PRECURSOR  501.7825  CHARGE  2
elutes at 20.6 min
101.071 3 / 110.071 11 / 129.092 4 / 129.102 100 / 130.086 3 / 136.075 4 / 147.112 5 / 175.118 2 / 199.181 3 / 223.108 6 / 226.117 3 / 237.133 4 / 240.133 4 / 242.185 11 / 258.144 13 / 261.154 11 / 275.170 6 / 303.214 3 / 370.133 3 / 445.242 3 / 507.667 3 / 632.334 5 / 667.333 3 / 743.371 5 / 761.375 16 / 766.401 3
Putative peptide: KLEEAERK [90%] / LKEGSNINK [5%]
The evidence is split between these peptides.
Molecular formula: C42H75N13O15
Calculated monoisotopic mass: 1001.5506 Da
Mass error: -0.1 ppm
Share of listed intensity explained: 62%
Bonds covered: 4 of 7
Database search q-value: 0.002
Protein match: Max-interacting protein 1 (MXI1, P50539)
Protein's organism: Homo sapiens
Stretches of unproven order: K1-L2, E4-E6
Assigned peaks under the best match:
129.102	y1-H2O
761.375	y6
242.185	b2
743.371	y6-H2O
147.112	y1
632.334	y5
303.214	y2
130.086	y1-NH3

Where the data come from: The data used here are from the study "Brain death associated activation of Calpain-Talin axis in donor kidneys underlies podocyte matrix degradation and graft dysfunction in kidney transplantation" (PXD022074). Sample from Homo sapiens. Recorded for this sample: run type: fraction series; material: kidney cortex biopsy, pooled; fraction: gel slice 04. The protein sample was treated with trypsin for digestion. Instrument: Q Exactive HF.